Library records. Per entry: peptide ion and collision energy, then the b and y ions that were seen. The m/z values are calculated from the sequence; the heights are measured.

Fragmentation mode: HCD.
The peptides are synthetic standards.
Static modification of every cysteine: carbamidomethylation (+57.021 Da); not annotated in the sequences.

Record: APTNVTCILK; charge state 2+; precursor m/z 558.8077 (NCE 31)
147.113,2100 y1
169.097,3201 b2
260.197,1700 y2
270.145,1000 b3
373.281,500 y3
474.763,300 y8^2
483.256,800 b5
523.289,10000 y9^2
533.312,1400 y4
584.304,100 b6
634.359,5400 y5
733.428,3000 y6
744.334,400 b7
847.471,5200 y7
857.419,500 b8
948.518,7900 y8
1045.571,700 y9

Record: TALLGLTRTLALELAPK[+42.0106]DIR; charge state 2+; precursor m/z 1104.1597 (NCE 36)
173.092,1000 b2
175.119,2000 y1
286.176,1000 b3
288.203,10000 y2
403.230,200 y3
456.282,300 b5
670.388,1100 y5
741.425,600 y6
826.515,300 b8
854.509,1200 y7
983.552,500 y8
1040.646,200 b10
1096.636,700 y9
1167.673,900 y10
1224.767,200 b12
1280.757,600 y11
1353.810,1100 b13
1381.805,1000 y12
1466.894,500 b14
1537.906,1100 y13
1920.116,2300 b18

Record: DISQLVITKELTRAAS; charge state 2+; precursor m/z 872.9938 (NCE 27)
106.050,1000 y1
229.118,3601 b2
316.150,1100 b3
404.225,1300 y4
444.209,4299 b4
505.273,1500 y5
557.293,7402 b5
594.851,2000 y11^2
618.357,1600 y6
651.393,1700 y12^2
656.361,5601 b6
715.422,1899 y13^2
747.400,3999 y7
749.435,3601 b13^2
758.938,8799 y14^2
769.445,1700 b7
784.954,2400 b14^2
815.480,3401 y15^2
820.473,6299 b15^2
870.493,1300 b8
875.495,3401 y8
976.542,9102 y9
1089.626,10000 y10
1188.695,6201 y11
1240.715,700 b11
1301.779,2100 y12

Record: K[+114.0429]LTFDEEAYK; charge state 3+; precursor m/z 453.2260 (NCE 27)
147.113,1899 y1
229.142,500 b3^2
310.176,2600 y2
356.229,4600 b2
360.190,300 b5^2
377.666,400 y6^2
381.213,3701 y3
424.711,100 b6^2
451.201,1500 y7^2
457.277,6602 b3
501.724,400 y8^2
510.256,4399 y4
604.345,1400 b4
639.298,4700 y5
719.372,2000 b5
754.325,10000 y6
848.415,800 b6
901.394,5098 y7
977.457,100 b7
1002.441,800 y8
1048.495,200 b8

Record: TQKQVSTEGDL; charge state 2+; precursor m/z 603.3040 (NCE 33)
132.102,10000 y1
230.114,9600 b2
247.129,6499 y2
304.150,1400 y3
358.208,1500 b3
433.193,1200 y4
486.267,5898 b4
534.241,1200 y5
537.757,1100 b10^2
585.336,6802 b5
621.273,1899 y6
672.367,1700 b6
773.415,1500 b7
902.458,1300 b8
959.479,1400 b9
976.495,4500 y9
1074.506,2700 b10

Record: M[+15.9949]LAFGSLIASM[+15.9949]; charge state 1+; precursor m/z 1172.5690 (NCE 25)
166.053,200 y1
253.085,1000 y2
261.127,1300 b2
324.122,1899 y3
332.164,2000 b3
437.206,1801 y4
479.232,1400 b4
536.254,1300 b5
550.291,1801 y5
623.286,2500 b6
637.323,1100 y6
694.344,2700 y7
736.370,8799 b7
841.412,3601 y8
849.454,10000 b8
912.450,1801 y9
920.491,5400 b9
1007.523,1801 b10

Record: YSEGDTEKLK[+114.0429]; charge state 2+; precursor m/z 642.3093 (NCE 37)
251.103,4099 b2
502.335,5898 y3
631.377,3201 y4
732.425,6401 y5
847.452,2400 y6
904.473,10000 y7
1033.516,5601 y8
1120.548,6299 y9

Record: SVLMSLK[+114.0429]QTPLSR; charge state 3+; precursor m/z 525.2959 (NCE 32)
175.119,700 y1
187.108,4800 b2
236.648,1200 y4^2
262.151,800 y2
287.171,200 y5^2
300.192,1600 b3
351.201,100 y6^2
375.235,600 y3
431.232,200 b4
472.288,10000 y4
518.264,100 b5
528.812,1300 y8^2
572.328,2000 y9^2
573.336,4099 y5
637.848,1700 y10^2
694.390,1400 y11^2
701.394,5298 y6
943.532,2300 y7
1056.616,600 y8
1143.648,1801 y9